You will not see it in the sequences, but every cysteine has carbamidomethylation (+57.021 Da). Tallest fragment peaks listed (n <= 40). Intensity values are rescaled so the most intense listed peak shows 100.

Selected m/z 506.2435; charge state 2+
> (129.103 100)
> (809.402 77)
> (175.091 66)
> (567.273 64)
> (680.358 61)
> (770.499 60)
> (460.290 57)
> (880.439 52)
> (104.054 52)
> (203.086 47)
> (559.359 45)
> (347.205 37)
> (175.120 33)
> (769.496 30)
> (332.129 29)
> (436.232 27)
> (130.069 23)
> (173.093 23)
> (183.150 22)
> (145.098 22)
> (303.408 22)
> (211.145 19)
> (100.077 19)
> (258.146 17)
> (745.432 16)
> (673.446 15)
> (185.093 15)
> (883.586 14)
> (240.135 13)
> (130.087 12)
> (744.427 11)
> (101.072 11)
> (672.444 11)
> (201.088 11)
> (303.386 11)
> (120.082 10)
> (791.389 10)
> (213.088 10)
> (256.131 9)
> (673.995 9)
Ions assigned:
175.120: y1 +R
436.232: y3 +FN
567.273: y4 +M
680.358: y5 +I
809.402: y6 +E
880.439: y7 +A
203.086: b2 +MA
332.129: b3 +E
791.389: y6-H2O
175.091: a2
201.088: internal AE
104.054: imm. M
120.082: imm. F
Proposed sequence: MAEIMFNR
Probability: 0.99
Runners-up: none in contention
PTMs: none | Elemental formula: C43H70N12O12S2 | Calculated monoisotopic mass: 1010.4678 Da | Bonds covered: 6 of 7 | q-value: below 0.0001 | From protein: LD27406p (Dmel\CG8531, Q7K0W1) | Residues: 55-62 | Taxon: Drosophila melanogaster | Observed mass: 1010.472 Da | Order not fixed by the main ion series: F6-N7
Likely also present: ATTTQKLPLVIATR, charge 3, m/z 504.98; its peaks: b2 173.093, y3 347.205, y4 460.290, y5 559.359, y6 672.444, b7 744.427, y7 769.496

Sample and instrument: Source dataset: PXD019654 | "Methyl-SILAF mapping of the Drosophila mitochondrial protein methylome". The sample was obtained from Drosophila melanogaster. Protease used: trypsin. Fragmentation type: HCD.